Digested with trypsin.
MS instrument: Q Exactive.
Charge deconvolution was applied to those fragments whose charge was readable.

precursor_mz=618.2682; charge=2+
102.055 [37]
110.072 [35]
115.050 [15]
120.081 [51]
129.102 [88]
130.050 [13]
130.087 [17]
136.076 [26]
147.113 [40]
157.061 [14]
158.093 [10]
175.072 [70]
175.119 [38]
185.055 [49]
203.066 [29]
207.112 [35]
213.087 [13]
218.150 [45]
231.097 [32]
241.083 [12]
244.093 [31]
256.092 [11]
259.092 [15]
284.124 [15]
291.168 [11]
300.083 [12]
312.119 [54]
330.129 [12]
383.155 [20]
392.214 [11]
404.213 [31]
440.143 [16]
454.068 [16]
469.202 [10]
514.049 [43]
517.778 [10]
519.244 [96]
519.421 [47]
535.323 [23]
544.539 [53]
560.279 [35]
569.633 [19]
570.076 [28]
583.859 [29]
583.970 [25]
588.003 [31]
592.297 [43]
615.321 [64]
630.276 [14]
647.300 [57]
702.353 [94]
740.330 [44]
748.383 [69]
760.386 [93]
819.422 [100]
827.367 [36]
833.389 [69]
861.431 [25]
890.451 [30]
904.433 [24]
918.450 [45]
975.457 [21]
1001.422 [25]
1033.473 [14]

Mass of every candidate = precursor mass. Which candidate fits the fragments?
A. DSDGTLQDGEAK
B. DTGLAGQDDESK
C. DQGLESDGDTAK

A - DSDGTLQDGEAK.

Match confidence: 90%
Peak annotations: 519.244: y5+; 760.386: y7+; 129.102: y1-H2O+; 175.072: a2+; 647.300: y6+; 185.055: b2-H2O+; 918.450: y9+; 218.150: y2+; 147.113: y1+; 102.055: immonium E; 404.213: y4+; 203.066: b2+; 861.431: y8+; 130.087: y1-NH3+; 1033.473: y10+; 630.276: y6-NH3+; 300.083: b3-H2O+